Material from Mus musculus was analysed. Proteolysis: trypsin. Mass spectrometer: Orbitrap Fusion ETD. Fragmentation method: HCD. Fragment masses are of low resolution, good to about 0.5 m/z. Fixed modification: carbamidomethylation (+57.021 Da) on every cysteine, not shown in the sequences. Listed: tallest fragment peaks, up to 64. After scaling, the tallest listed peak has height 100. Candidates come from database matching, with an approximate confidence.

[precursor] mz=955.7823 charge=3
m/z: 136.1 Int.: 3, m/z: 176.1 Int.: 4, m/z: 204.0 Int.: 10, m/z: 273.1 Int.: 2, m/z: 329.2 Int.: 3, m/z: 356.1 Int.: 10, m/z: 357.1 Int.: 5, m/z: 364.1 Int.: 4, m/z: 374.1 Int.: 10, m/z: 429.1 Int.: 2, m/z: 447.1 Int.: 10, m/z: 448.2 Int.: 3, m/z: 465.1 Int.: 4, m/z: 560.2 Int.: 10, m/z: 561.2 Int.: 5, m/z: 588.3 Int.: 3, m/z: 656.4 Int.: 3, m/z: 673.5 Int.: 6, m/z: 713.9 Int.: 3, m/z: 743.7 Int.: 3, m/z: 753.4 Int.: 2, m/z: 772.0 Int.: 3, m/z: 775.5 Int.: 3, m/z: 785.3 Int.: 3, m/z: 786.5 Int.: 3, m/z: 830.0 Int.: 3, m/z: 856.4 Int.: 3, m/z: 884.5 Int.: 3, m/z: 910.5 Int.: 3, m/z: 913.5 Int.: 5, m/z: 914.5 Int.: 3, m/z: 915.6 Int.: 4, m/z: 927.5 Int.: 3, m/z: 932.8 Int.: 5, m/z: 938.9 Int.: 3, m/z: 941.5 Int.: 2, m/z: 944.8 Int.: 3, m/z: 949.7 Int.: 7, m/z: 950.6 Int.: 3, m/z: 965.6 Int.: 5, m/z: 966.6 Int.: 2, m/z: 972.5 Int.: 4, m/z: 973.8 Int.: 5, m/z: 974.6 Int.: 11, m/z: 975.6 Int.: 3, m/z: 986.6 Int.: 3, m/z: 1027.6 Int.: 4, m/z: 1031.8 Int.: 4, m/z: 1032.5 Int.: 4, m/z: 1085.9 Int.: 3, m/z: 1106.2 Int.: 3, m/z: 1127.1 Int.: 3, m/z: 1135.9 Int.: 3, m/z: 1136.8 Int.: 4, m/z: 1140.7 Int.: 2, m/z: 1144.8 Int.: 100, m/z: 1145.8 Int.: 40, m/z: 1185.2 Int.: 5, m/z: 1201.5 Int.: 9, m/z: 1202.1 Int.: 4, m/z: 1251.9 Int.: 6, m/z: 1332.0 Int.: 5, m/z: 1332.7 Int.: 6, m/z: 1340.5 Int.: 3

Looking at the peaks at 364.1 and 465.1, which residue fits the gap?
Gap of 101.0 observed, consistent with residue mass 101.0 for threonine (T).

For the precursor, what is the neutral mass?
It is 2864.325 Da, since (m/z − 1.00728) × 3 gives that value.

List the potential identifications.
- [Carbamyl]-CCTLPEDQRLPCVEDYLSAILNR (0.90)

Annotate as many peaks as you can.
y19++	1144.8
b1	204.0
b3-H2O	447.1
b4-H2O	560.2
y20++	1201.5
y8	949.7
y6	673.5
y21++	1251.9
b4-H2O M+1	561.2
b3	465.1
a1	176.1
b2	364.1
y13++	775.5
y8 M+1	950.6
Y immonium	136.1
b3-H2O M+1	448.2
y6-NH3	656.4
b18++	1140.7

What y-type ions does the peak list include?
y6, y8, y13, y19, y20 and y21.

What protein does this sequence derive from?
Albumin (Alb, P07724), residues 461 to 483.